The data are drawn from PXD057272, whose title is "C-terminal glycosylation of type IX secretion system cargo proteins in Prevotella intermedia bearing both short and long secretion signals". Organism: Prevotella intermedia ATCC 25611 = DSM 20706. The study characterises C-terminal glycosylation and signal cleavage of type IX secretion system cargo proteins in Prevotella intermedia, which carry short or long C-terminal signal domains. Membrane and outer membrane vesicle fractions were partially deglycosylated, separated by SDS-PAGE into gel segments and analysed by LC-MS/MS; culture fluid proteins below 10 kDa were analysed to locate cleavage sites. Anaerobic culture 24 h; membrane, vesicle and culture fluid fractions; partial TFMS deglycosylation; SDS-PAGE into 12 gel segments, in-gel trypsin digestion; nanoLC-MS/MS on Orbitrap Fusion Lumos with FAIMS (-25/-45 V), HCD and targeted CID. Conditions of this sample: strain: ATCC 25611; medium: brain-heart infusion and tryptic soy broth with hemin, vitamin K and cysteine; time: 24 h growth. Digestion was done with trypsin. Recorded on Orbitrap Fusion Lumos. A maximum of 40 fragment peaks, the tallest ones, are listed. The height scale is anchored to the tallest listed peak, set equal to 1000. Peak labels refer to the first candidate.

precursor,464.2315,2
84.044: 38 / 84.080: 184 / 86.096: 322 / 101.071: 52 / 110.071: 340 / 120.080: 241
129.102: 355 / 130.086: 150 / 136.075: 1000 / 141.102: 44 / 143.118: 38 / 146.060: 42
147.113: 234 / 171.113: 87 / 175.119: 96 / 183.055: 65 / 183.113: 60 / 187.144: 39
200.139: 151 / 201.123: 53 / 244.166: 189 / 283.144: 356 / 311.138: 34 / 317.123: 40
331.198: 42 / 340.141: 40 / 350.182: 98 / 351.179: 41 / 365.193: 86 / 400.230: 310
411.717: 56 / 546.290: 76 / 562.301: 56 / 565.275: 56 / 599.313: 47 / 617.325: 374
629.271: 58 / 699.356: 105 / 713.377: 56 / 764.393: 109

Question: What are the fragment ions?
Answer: immonium Y (136.075), y6 (617.325), a2 (283.144), y1-H2O (129.102), immonium F (120.080), y1 (147.113), y2 (244.166), immonium K-NH3 (84.080), y1-NH3 (130.086), y7 (764.393), y5 (546.290), y6-H2O (599.313), y3 (331.198), b2 (311.138)

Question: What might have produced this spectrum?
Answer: YFATNSPK
Confidence in the match: very high, 99%
Could also be: none found

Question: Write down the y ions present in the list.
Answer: y1, y2, y3, y5, y6 and y7.

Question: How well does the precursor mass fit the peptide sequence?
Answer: Calculated m/z 464.2322 implies an error of -1.4 ppm.

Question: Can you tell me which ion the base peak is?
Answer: The m/z 136.075 peak is immonium Y, meaning the immonium ion of tyrosine.